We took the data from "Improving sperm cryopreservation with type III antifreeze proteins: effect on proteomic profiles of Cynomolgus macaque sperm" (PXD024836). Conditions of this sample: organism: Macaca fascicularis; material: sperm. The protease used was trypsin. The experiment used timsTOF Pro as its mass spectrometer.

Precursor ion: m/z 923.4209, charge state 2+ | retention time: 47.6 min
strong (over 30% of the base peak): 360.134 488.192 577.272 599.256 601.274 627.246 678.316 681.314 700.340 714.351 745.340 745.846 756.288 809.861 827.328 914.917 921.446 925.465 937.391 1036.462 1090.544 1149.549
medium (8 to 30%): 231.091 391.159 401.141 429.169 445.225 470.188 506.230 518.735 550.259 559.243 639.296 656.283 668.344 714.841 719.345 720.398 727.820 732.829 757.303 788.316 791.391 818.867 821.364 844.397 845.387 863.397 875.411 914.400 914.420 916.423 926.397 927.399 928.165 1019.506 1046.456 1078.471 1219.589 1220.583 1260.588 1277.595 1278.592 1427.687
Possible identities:
1. ASEMAHEAVELTAAEMR | 99%
Mods: none | Molecular formula: C75H124N22O28S2 | Calculated monoisotopic mass: 1844.8397 Da | Intensity explained: 36% | Neutral mass: 1844.827 Da | Residues the ladder does not order: A1-S2, E3-M4, A5-H6, A14-R17
Peak labels: b(4)-H2O 401.141 | y(4) 506.230 | y(5) 577.272 | a(6) 599.256 | b(6) 627.246 | y(6) 678.316 | y(13)++ 714.351 | b(7) 756.288 | y(7) 791.391 | b(8) 827.328 | y(15)++ 844.397 | p-H2O++ 914.420 | p-NH3++ 914.917 | b(9) 926.397 | y(9) 1019.506 | y(10) 1090.544 | y(11) 1219.589 | y(11) isotope 1220.583 | y(13) 1427.687